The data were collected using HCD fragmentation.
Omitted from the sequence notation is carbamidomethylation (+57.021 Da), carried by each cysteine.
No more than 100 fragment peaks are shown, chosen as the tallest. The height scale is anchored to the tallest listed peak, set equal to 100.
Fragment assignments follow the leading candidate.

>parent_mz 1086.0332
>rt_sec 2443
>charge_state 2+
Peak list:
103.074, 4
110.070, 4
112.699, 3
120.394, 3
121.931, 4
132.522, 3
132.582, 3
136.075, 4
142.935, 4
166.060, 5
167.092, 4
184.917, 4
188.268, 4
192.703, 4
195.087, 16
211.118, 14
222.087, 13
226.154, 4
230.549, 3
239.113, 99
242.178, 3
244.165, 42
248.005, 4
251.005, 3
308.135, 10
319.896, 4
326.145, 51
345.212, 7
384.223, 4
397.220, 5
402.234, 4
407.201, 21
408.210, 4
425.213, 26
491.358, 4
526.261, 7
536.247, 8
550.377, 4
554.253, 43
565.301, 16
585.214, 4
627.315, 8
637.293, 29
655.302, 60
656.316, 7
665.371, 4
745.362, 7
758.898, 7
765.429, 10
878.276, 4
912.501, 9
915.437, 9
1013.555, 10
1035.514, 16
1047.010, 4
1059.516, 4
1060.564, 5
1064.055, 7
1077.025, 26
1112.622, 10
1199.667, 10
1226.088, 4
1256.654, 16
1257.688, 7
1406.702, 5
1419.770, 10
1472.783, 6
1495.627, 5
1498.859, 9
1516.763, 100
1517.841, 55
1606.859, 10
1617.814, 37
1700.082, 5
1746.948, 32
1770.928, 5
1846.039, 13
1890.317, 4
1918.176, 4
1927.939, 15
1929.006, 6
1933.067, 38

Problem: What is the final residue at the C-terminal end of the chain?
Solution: Lysine, K.

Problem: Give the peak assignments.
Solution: 110.070 = immonium H; 136.075 = immonium Y; 211.118 = a2; 226.154 = y2-H2O; 239.113 = b2; 244.165 = y2; 308.135 = b3-H2O; 326.145 = b3; 345.212 = y3; 384.223 = y4-H2O; 397.220 = a4; 402.234 = y4; 407.201 = b4-H2O; 425.213 = b4; 526.261 = a5; 536.247 = b5-H2O; 554.253 = b5; 565.301 = y5; 637.293 = b6-H2O; 655.302 = b6; 745.362 = b14-H2O++; 758.898 = y14++; 915.437 = b8; 1035.514 = y19++; 1077.025 = parent-H2O++; 1256.654 = y12; 1516.763 = y14; 1617.814 = y15; 1927.939 = b18

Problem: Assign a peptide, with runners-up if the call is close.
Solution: THSVETPYGSVTFTVYGTPK
Assignment confidence: very strong, 99%
Could also be: none close

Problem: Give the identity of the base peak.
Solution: The ion y14 gives the peak at m/z 1516.763; it corresponds to the last 14 residues (PYGSVTFTVYGTPK), charge 1+.

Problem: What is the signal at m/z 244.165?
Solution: m/z 244.165 is assigned as y2, that is, the last 2 residues (PK), charge 1+.

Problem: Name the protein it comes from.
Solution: Protein NDRG2 (NDRG2, Q9UN36), residues 40 to 59.